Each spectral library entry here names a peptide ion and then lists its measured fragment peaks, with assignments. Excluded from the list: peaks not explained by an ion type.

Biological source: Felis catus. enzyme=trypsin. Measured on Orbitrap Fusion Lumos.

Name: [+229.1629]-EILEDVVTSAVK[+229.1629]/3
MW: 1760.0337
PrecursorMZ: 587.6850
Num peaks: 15
201.122 4 int. VT
230.169 41 tag ion
245.076 4 int. ED
376.275 100 y1
472.295 8 b2
475.343 41 y2
546.380 15 y3
585.380 13 b3
633.411 19 y4
714.423 7 b4
734.459 23 y5
829.448 89 b5
900.522 5 a6
928.515 47 b6
1027.583 8 b7
How sure: good

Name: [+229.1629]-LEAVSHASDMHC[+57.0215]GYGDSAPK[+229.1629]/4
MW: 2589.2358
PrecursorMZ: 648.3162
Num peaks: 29
110.071 55 Imm-H
136.075 6 Imm-Y
230.170 31 tag ion
237.167 28 y2 2+
376.275 39 y1
433.750 22 b6 2+
469.268 17 b7 2+
472.293 10 b2
473.328 100 y2
523.245 6 b12 3+
542.251 15 b13 3+
543.334 21 b3
544.364 6 y3
561.292 10 b9-H2O 2+
570.298 58 b9 2+
615.610 7 b15 3+
631.397 16 y4
635.817 13 b10 2+
642.401 27 b4
653.955 14 b16 3+
682.967 7 b17 3+
704.347 7 b11 2+
704.849 7 b11 2+ M+1
729.432 46 b5
746.420 8 y5
784.357 9 b12 2+
803.443 21 y6
1139.598 12 b9
1270.625 9 b10
How sure: firm

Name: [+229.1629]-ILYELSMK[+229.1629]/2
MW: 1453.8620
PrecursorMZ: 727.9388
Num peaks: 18
136.075 6 Imm-Y
230.170 100 tag ion
315.259 28 a1
343.254 48 b1
376.275 31 y1
456.337 30 b2
507.314 11 y2
594.347 26 y3
619.400 15 b3
707.430 24 y4
718.934 6 p-H2O 2+
720.447 6 a4
748.441 31 b4
836.472 19 y5
861.525 17 b5
948.557 13 b6
999.533 30 y6
1112.616 39 y7
How sure: firm

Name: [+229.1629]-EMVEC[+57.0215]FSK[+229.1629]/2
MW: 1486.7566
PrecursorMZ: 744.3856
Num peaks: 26
120.080 2 Imm-F
133.042 2 Imm-C(cam)
230.169 100 tag ion
331.217 34 a1
359.212 79 b1
376.275 36 y1
462.257 17 a2
463.307 37 y2
490.252 75 b2
561.325 17 a3
589.320 51 b3
610.375 28 y3
690.364 9 a4
718.362 65 b4
735.378 24 p-H2O 2+
770.404 52 y4
850.396 14 a5
878.392 45 b5
881.437 8 y5-H2O
899.445 72 y5
997.464 13 a6
998.513 38 y6
1025.457 29 b6
1084.493 4 a7
1112.490 18 b7
1129.552 51 y7
How sure: firm